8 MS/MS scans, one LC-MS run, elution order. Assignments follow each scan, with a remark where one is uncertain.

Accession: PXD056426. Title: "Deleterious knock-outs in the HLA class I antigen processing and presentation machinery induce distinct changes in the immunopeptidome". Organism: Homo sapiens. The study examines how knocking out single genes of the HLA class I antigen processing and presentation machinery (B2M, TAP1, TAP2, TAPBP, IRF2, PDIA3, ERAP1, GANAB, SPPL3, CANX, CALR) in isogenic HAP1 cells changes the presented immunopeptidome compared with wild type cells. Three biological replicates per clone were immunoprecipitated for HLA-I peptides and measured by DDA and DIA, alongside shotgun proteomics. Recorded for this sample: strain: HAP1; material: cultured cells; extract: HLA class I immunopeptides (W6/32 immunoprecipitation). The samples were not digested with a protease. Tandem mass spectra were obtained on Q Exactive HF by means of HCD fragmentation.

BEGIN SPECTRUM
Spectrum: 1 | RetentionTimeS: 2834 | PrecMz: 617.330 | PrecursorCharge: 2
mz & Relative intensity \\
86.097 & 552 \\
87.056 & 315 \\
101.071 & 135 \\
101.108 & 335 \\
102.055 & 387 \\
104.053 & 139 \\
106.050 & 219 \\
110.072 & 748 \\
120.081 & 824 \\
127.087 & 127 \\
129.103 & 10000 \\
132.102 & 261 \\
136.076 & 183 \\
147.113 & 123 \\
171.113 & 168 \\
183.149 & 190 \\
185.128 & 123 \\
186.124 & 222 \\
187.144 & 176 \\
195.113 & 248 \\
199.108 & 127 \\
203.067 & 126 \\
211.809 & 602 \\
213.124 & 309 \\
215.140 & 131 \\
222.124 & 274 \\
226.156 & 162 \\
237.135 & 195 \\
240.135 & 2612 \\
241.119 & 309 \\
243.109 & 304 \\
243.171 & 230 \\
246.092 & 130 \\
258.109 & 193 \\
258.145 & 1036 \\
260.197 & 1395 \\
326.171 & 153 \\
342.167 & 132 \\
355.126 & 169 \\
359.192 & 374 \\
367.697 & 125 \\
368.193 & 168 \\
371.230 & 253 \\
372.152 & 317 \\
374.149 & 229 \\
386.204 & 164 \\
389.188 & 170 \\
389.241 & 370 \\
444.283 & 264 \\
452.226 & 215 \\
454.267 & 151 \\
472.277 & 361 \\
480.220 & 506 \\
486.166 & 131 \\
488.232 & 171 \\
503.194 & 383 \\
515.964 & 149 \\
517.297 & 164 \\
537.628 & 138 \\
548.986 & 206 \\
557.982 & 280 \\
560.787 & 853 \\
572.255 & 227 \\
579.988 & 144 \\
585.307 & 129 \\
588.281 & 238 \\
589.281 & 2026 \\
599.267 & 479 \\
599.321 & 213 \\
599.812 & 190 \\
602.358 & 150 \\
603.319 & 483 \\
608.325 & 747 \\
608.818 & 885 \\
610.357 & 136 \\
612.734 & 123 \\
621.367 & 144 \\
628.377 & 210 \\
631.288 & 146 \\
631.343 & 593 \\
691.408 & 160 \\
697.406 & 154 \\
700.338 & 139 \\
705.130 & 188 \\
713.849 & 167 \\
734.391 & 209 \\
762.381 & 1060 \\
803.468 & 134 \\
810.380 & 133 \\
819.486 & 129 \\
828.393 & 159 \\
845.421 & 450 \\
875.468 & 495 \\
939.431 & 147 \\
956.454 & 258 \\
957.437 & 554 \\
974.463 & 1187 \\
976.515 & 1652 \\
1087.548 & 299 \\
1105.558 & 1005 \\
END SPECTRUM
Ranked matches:
1. KETIMNQEKL (prob. 99%)
Modified residues: none
Monoisotopic mass: 1232.6435 Da
Intensity explained: 48%
Residues the ladder does not order: none
Fragment matches: 86.097 is imm. L/I | 87.056 is imm. N | 101.071 is imm. Q | 101.108 is a(1) | 102.055 is imm. E | 104.053 is imm. M | 132.102 is y(1) | 187.144 is int TI-CO | 215.140 is int TI | 240.135 is b(2)-H2O | 241.119 is b(2)-NH3 | 243.109 is int NQ | 243.171 is y(2)-NH3 | 246.092 is int MN | 258.109 is int QE | 258.145 is b(2) | 260.197 is y(2) | 342.167 is b(3)-NH3 | 359.192 is b(3) | 368.193 is int QEK-H2O | 371.230 is y(3)-H2O | 372.152 is int NQE | 374.149 is int MNQ | 386.204 is int QEK | 389.241 is y(3) | 444.283 is a(4) | 454.267 is b(4)-H2O | 472.277 is b(4) | 503.194 is int MNQE | 517.297 is y(4) | 585.307 is b(5)-H2O | 603.319 is b(5) | 608.325 is p-H2O^2 | 608.818 is p-NH3^2 | 631.343 is y(5) | 700.338 is b(6)-NH3 | 762.381 is y(6) | 828.393 is b(7)-NH3 | 845.421 is b(7) | 875.468 is y(7) | 956.454 is b(8)-H2O | 957.437 is b(8)-NH3 | 974.463 is b(8) | 976.515 is y(8) | 1087.548 is y(9)-H2O | 1105.558 is y(9)

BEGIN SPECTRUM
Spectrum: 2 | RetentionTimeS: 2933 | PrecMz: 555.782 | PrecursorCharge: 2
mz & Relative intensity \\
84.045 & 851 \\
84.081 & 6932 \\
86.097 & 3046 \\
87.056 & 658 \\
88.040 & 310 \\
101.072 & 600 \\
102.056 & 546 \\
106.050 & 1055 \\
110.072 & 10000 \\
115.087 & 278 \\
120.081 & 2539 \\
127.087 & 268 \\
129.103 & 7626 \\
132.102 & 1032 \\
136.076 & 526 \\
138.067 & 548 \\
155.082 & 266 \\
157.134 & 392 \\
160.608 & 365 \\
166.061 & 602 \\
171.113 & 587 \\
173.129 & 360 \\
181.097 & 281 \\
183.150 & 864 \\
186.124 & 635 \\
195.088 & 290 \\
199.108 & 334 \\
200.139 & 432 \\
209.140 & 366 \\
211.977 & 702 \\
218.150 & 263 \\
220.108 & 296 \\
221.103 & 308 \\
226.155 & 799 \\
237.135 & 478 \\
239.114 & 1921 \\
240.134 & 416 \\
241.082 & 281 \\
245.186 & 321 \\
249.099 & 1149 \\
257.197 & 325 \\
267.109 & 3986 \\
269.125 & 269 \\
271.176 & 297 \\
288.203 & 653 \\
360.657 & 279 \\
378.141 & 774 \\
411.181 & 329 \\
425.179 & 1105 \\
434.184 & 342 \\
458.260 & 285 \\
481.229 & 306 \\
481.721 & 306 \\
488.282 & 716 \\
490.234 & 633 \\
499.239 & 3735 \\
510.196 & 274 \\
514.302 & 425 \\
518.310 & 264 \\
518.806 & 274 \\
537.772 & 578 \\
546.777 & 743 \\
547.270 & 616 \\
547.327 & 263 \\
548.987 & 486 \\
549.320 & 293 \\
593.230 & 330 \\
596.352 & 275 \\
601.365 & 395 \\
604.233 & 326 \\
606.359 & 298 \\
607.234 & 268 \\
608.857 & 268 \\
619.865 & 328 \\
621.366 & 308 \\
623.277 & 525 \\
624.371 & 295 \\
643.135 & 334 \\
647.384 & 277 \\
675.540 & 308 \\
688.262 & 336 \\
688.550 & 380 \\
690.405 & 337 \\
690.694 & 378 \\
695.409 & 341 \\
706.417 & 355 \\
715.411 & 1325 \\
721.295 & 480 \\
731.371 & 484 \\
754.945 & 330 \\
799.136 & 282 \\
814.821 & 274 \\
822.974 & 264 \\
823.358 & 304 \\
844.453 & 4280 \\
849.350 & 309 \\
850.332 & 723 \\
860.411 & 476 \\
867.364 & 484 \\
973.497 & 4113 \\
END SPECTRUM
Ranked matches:
1. HEENLAERL (prob. 99%)
Modified residues: none
Monoisotopic mass: 1109.5465 Da
Intensity explained: 44%
Residues the ladder does not order: A6-E7
Fragment matches: 84.045 is imm. E-H2O | 86.097 is imm. L/I | 87.056 is imm. N | 102.056 is imm. E | 110.072 is imm. H | 132.102 is y(1) | 239.114 is a(2) | 249.099 is b(2)-H2O | 267.109 is b(2) | 271.176 is y(2)-NH3 | 288.203 is y(2) | 378.141 is b(3)-H2O | 481.229 is b(8)-H2O^2 | 481.721 is b(8)-NH3^2 | 488.282 is y(4) | 490.234 is b(8)^2 | 510.196 is b(4) | 546.777 is p-H2O^2 | 547.270 is p-NH3^2 | 601.365 is y(5) | 623.277 is b(5) | 715.411 is y(6) | 823.358 is b(7) | 844.453 is y(7) | 973.497 is y(8)

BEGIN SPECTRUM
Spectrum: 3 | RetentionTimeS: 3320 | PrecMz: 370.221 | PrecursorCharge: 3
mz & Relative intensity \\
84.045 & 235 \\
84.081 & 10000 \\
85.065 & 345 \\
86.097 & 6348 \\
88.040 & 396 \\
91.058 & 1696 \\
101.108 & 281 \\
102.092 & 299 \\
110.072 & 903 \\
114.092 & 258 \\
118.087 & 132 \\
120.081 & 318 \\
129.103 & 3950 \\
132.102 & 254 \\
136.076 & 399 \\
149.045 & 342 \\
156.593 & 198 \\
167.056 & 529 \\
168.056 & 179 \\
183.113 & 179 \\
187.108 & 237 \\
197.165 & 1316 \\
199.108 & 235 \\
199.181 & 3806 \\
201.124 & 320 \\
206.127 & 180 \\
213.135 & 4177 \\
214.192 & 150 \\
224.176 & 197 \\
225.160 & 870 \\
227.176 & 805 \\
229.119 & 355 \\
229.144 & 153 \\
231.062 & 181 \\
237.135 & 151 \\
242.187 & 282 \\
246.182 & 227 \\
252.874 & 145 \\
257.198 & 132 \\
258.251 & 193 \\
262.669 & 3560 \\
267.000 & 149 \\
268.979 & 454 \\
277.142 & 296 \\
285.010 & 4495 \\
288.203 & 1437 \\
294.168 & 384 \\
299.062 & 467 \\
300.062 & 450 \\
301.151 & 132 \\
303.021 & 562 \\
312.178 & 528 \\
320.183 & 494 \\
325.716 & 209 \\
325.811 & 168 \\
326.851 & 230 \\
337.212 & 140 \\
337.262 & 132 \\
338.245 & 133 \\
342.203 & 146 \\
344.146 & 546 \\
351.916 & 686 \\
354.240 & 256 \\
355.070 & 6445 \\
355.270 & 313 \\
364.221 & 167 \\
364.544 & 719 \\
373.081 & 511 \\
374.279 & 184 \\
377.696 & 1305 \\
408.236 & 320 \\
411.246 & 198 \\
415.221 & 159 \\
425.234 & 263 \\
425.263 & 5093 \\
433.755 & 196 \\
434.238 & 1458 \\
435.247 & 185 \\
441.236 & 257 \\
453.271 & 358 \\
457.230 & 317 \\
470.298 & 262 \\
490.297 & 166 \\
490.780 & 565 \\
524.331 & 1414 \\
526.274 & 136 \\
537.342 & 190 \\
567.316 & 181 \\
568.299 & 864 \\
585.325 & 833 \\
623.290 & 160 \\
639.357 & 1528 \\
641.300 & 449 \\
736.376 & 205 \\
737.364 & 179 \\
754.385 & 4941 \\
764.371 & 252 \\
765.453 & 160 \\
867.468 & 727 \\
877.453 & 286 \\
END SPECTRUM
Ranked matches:
1. KLIDDVHRL (prob. 99%)
Modified residues: none
Monoisotopic mass: 1107.6400 Da
Intensity explained: 66%
Residues the ladder does not order: none
Fragment matches: 84.081 is imm. K-NH3 | 86.097 is imm. L/I | 88.040 is imm. D | 101.108 is a(1) | 110.072 is imm. H | 114.092 is y(1)-H2O | 132.102 is y(1) | 199.181 is int LI-CO | 201.124 is int ID-CO | 213.135 is y(3)^2 | 214.192 is a(2) | 224.176 is b(2)-H2O | 225.160 is b(2)-NH3 | 227.176 is int LI | 229.119 is int ID | 231.062 is int DD | 237.135 is int VH | 242.187 is b(2) | 262.669 is y(4)^2 | 288.203 is y(2) | 294.168 is int HR | 320.183 is y(5)^2 | 337.262 is b(3)-H2O | 338.245 is b(3)-NH3 | 342.203 is int LID | 344.146 is int IDD | 355.270 is b(3) | 364.221 is p-H2O^3 | 364.544 is p-NH3^3 | 377.696 is y(6)^2 | 408.236 is y(3)-NH3 | 425.234 is y(7)-H2O^2 | 425.263 is y(3) | 434.238 is y(7)^2 | 453.271 is b(4)-NH3 | 457.230 is int LIDD | 470.298 is b(4) | 490.780 is y(8)^2 | 524.331 is y(4) | 567.316 is b(5)-H2O | 568.299 is b(5)-NH3 | 585.325 is b(5) | 639.357 is y(5) | 736.376 is y(6)-H2O | 737.364 is y(6)-NH3 | 754.385 is y(6) | 867.468 is y(7)

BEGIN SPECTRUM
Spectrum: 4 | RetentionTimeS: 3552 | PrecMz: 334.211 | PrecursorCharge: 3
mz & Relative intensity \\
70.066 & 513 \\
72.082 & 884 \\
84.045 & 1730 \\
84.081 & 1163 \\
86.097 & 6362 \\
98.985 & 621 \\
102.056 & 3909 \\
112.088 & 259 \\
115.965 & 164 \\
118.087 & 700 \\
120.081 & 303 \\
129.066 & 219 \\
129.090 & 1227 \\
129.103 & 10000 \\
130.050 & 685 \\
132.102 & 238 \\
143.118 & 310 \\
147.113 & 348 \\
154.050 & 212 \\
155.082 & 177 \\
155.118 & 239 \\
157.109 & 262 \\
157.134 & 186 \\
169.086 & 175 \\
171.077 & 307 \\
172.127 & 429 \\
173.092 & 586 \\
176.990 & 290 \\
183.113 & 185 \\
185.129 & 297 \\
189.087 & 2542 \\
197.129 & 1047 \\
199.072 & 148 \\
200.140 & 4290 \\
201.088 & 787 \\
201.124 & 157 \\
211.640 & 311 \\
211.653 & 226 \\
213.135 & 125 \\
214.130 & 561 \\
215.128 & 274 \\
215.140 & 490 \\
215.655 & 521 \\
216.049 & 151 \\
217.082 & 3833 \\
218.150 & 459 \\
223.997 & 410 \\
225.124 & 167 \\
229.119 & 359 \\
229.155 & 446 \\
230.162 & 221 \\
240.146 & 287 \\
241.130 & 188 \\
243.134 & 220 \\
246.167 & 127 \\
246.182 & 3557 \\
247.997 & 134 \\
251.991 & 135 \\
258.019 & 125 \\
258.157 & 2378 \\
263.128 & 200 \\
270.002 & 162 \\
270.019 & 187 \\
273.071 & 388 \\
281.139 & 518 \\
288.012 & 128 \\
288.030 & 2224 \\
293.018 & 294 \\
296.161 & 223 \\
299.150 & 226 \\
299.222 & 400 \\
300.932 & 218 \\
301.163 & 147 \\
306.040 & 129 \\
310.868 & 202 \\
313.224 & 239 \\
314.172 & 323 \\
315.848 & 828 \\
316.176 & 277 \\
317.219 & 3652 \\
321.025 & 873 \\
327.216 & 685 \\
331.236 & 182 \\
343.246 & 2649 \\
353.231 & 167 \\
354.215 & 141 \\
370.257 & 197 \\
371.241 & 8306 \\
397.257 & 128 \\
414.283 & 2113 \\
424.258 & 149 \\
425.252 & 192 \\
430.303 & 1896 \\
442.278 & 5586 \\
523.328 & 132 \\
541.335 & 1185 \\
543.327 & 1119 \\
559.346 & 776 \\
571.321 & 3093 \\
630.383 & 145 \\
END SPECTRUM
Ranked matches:
1. RTLAEIAKV (prob. 99%)
Modified residues: none
Monoisotopic mass: 999.6077 Da
Intensity explained: 64%
Residues the ladder does not order: R1-T2
Fragment matches: 72.082 is imm. V | 84.045 is imm. E-H2O | 84.081 is imm. K-NH3 | 86.097 is imm. L/I | 102.056 is imm. E | 112.088 is imm. R-NH3 | 118.087 is y(1) | 157.134 is int LA-CO | 173.092 is int AE-CO | 185.129 is int LA | 197.129 is int TL-H2O | 200.140 is int AK | 201.088 is int AE | 215.140 is int TL | 215.655 is y(4)^2 | 225.124 is int EI-H2O | 229.155 is y(2)-NH3 | 230.162 is a(2) | 240.146 is b(2)-H2O | 241.130 is b(2)-NH3 | 243.134 is int EI | 246.182 is y(2) | 258.157 is b(2) | 296.161 is int LAE-H2O | 313.224 is int IAK | 314.172 is int LAE | 317.219 is y(3) | 343.246 is a(3) | 353.231 is b(3)-H2O | 354.215 is b(3)-NH3 | 371.241 is b(3) | 414.283 is a(4) | 425.252 is b(4)-NH3 | 430.303 is y(4) | 442.278 is b(4) | 541.335 is y(5)-H2O | 543.327 is a(5) | 559.346 is y(5) | 571.321 is b(5) | 630.383 is y(6)

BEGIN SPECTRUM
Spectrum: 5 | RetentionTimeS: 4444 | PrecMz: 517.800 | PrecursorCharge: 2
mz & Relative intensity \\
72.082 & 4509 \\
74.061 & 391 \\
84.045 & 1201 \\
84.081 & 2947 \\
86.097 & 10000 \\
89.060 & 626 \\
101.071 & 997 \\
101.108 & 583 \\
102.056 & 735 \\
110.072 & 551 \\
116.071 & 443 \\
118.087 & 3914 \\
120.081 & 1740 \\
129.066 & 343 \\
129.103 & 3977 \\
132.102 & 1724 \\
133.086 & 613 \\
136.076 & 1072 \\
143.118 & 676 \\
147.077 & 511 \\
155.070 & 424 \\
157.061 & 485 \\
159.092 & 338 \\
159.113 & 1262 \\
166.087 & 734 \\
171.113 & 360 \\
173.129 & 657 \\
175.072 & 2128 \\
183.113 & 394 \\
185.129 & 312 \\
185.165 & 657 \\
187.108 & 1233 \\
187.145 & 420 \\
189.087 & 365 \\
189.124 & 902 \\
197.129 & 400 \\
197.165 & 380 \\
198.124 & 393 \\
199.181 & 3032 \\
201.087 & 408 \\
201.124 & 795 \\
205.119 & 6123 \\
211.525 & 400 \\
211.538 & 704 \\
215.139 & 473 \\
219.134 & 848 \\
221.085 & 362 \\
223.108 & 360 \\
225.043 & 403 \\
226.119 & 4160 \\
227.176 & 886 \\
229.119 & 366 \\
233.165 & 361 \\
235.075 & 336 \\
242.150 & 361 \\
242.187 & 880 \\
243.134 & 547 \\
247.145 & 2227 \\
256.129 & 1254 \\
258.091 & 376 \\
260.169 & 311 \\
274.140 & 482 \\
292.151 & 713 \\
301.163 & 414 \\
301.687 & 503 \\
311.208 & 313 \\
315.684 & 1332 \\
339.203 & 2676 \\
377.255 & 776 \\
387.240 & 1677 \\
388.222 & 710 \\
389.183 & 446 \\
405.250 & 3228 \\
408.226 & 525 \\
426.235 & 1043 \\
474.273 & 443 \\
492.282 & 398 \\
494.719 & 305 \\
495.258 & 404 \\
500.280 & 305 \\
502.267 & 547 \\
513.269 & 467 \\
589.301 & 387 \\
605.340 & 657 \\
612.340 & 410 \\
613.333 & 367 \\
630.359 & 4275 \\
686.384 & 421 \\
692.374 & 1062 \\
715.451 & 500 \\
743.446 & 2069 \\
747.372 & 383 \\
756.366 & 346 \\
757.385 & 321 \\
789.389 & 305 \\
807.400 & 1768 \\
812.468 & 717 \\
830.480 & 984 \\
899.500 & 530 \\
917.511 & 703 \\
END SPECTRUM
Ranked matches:
1. KLYPQLSSV (prob. 99%)
Modified residues: none
Monoisotopic mass: 1033.5808 Da
Intensity explained: 62%
Residues the ladder does not order: K1-L2, P4-Q5
Fragment matches: 72.082 is imm. V | 84.045 is imm. Q-NH3 | 84.081 is imm. K-NH3 | 86.097 is imm. L/I | 101.071 is imm. Q | 101.108 is a(1) | 118.087 is y(1) | 136.076 is imm. Y | 147.077 is int SS-CO | 157.061 is int SS-H2O | 173.129 is int LS-CO | 175.072 is int SS | 183.113 is int LS-H2O | 187.108 is y(2)-H2O | 198.124 is int PQ-CO | 201.124 is int LS | 205.119 is y(2) | 226.119 is int PQ | 242.150 is int QL | 242.187 is b(2) | 274.140 is y(3)-H2O | 292.151 is y(3) | 315.684 is b(5)^2 | 339.203 is int PQL | 377.255 is a(3) | 387.240 is b(3)-H2O | 388.222 is b(3)-NH3 | 389.183 is int YPQ | 405.250 is b(3) | 426.235 is int PQLS | 502.267 is int LYPQ | 513.269 is int PQLSS | 613.333 is b(5)-NH3 | 630.359 is b(5) | 715.451 is a(6) | 743.446 is b(6) | 812.468 is b(7)-H2O | 830.480 is b(7) | 899.500 is b(8)-H2O | 917.511 is b(8)

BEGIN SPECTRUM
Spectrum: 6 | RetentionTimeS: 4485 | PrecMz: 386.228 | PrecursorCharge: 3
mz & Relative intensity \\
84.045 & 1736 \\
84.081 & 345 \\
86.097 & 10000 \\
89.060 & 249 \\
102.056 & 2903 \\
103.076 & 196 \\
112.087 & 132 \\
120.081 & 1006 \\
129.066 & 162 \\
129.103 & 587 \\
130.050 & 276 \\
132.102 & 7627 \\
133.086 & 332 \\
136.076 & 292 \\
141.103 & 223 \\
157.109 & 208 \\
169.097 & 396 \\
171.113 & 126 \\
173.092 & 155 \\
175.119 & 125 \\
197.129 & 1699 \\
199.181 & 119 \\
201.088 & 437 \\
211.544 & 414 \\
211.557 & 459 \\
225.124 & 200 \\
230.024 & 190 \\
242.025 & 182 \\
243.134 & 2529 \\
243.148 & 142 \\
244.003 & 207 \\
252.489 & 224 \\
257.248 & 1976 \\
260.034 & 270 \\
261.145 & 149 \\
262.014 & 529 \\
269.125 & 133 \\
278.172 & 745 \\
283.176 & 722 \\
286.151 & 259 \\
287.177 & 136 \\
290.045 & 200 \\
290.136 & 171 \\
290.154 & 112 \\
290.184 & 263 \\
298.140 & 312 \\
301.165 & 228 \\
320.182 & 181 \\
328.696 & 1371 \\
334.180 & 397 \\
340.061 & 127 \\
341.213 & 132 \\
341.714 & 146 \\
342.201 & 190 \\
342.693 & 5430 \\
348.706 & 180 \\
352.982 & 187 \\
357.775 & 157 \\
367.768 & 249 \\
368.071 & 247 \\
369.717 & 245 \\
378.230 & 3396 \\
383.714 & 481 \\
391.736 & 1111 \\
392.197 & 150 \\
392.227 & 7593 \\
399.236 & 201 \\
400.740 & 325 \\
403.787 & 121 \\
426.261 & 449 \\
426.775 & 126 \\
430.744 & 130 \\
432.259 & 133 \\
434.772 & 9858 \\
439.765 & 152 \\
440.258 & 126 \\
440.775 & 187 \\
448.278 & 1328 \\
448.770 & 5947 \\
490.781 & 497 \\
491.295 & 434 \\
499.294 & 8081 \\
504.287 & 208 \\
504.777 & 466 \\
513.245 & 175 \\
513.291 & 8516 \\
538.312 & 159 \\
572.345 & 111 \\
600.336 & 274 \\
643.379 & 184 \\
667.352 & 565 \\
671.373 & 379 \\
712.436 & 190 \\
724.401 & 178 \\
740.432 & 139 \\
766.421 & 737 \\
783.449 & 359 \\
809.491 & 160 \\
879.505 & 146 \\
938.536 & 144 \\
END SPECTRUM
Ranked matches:
1. RELREVIEL (prob. 99%)
Modified residues: none
Monoisotopic mass: 1155.6612 Da
Intensity explained: 56%
Residues the ladder does not order: R1-E2
Fragment matches: 84.045 is imm. E-H2O | 86.097 is imm. L/I | 102.056 is imm. E | 112.087 is imm. R-NH3 | 132.102 is y(1) | 243.134 is y(2)-H2O | 261.145 is y(2) | 269.125 is b(2)-NH3 | 278.172 is b(4)^2 | 286.151 is b(2) | 334.180 is b(5)-NH3^2 | 342.201 is int EVI | 342.693 is b(5)^2 | 383.714 is b(6)-NH3^2 | 392.227 is b(6)^2 | 399.236 is b(3) | 439.765 is b(7)-H2O^2 | 440.258 is b(7)-NH3^2 | 448.770 is b(7)^2 | 504.287 is b(8)-H2O^2 | 504.777 is b(8)-NH3^2 | 513.291 is b(8)^2 | 538.312 is b(4)-NH3 | 667.352 is b(5)-NH3 | 740.432 is y(6)-H2O | 766.421 is b(6)-NH3 | 783.449 is b(6) | 879.505 is b(7)-NH3

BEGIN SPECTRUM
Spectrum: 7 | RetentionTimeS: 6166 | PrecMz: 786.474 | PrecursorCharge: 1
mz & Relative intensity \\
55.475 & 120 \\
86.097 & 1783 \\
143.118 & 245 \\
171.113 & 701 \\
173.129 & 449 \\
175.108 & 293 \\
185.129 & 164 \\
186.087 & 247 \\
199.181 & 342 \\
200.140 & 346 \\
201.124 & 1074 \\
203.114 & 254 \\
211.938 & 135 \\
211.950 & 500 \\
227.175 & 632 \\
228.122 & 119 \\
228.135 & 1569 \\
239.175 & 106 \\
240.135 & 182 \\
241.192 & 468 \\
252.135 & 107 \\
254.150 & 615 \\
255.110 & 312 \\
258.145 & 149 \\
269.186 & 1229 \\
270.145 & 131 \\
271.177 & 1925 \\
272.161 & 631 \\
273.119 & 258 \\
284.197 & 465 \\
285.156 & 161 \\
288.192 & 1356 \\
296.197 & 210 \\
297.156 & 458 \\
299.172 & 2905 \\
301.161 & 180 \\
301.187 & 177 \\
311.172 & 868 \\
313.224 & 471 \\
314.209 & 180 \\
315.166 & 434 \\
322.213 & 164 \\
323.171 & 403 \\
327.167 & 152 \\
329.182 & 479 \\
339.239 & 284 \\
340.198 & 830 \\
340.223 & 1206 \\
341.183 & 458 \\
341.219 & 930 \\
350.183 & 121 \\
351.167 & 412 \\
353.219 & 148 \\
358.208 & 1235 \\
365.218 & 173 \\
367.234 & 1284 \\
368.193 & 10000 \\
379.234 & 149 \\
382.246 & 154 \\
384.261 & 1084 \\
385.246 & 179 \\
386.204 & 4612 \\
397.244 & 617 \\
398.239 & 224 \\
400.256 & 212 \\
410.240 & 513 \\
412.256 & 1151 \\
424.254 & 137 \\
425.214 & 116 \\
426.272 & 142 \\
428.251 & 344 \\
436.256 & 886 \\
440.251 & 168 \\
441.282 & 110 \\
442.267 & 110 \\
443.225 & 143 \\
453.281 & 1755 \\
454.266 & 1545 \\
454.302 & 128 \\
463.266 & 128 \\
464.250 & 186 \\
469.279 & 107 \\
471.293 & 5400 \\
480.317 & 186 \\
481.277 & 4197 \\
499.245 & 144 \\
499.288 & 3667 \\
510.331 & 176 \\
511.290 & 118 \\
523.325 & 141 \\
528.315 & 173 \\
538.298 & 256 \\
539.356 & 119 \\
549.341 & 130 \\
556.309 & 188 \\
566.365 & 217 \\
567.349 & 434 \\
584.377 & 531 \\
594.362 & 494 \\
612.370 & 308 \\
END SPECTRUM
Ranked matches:
1. SLAGGIIGV (prob. 70%)
2. GGLTGLLVG (prob. 20%)
Fragment matches, taking the likeliest candidate: 86.097 is imm. L/I | 143.118 is int GI-CO | 171.113 is int GI | 173.129 is a(2) | 175.108 is y(2) | 185.129 is int LA | 186.087 is int AGG | 199.181 is int II-CO | 201.124 is b(2) | 227.175 is int II | 228.135 is int GGI | 272.161 is b(3) | 284.197 is int GII | 288.192 is y(3) | 299.172 is int LAGG | 301.187 is a(4) | 311.172 is b(4)-H2O | 329.182 is b(4) | 341.219 is int GGII | 358.208 is a(5) | 368.193 is b(5)-H2O | 386.204 is b(5) | 471.293 is a(6) | 481.277 is b(6)-H2O | 499.288 is b(6) | 584.377 is a(7) | 594.362 is b(7)-H2O | 612.370 is b(7)

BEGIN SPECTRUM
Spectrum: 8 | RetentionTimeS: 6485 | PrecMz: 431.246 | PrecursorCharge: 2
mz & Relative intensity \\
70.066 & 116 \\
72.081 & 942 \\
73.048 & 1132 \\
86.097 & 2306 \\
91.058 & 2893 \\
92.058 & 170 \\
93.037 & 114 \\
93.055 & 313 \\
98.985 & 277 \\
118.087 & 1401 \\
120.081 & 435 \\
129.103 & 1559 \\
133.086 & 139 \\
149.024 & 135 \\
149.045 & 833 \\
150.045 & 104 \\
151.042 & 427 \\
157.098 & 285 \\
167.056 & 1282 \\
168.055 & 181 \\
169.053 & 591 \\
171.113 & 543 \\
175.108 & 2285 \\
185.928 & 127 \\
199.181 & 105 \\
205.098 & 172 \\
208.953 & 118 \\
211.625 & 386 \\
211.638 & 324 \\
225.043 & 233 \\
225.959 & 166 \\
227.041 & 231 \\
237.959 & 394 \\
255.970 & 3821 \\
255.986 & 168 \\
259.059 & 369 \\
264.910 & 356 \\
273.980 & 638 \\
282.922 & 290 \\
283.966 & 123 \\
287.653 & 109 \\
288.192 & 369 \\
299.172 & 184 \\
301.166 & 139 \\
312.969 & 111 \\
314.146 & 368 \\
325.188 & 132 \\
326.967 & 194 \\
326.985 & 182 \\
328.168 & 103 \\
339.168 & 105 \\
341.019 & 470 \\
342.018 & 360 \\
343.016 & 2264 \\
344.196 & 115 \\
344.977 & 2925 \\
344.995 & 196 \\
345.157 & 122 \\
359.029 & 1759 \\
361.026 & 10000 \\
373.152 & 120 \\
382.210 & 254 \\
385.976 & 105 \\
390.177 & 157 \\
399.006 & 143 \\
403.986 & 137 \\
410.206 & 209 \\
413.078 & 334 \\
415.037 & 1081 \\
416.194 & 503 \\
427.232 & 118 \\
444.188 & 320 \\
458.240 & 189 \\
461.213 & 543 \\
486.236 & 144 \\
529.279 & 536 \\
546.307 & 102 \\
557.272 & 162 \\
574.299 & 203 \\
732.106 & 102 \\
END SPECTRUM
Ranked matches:
1. FGANAILGV (prob. 95%)
Modified residues: none
Monoisotopic mass: 860.4756 Da
Intensity explained: 19%
Residues the ladder does not order: F1-G2, A3-N4
Fragment matches: 72.081 is imm. V | 86.097 is imm. L/I | 118.087 is y(1) | 120.081 is imm. F | 157.098 is y(2)-H2O | 175.108 is y(2) | 205.098 is b(2) | 288.192 is y(3) | 373.152 is b(4)-NH3 | 390.177 is b(4) | 444.188 is b(5)-NH3 | 461.213 is b(5) | 546.307 is a(6) | 557.272 is b(6)-NH3 | 574.299 is b(6)